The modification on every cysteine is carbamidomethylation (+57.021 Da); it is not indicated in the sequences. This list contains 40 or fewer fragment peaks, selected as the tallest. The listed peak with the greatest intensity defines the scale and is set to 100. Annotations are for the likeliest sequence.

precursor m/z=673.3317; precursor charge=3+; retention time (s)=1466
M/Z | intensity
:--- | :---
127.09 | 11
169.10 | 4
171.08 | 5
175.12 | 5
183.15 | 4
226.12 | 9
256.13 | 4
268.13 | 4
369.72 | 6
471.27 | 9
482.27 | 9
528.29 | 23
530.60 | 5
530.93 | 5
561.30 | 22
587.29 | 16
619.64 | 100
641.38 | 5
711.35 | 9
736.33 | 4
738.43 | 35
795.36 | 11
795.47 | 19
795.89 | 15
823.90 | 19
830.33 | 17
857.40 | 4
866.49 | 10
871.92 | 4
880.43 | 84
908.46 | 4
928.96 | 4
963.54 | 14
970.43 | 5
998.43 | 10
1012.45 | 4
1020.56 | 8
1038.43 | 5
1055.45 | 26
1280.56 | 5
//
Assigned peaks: -
Assignment: no confident match
Neutral mass: 2016.973 Da

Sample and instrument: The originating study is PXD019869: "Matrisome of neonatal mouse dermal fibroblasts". The material is from Mus musculus. Conditions of this sample: material: extracellular matrix deposited by neonatal dermal fibroblasts; genotype: Spag17 heterozygous; extract: decellularized matrix, urea solubilized, deglycosylated, Lys-C/trypsin digest. Digestion of the proteins employed trypsin. The instrument in this experiment was LTQ Orbitrap Velos.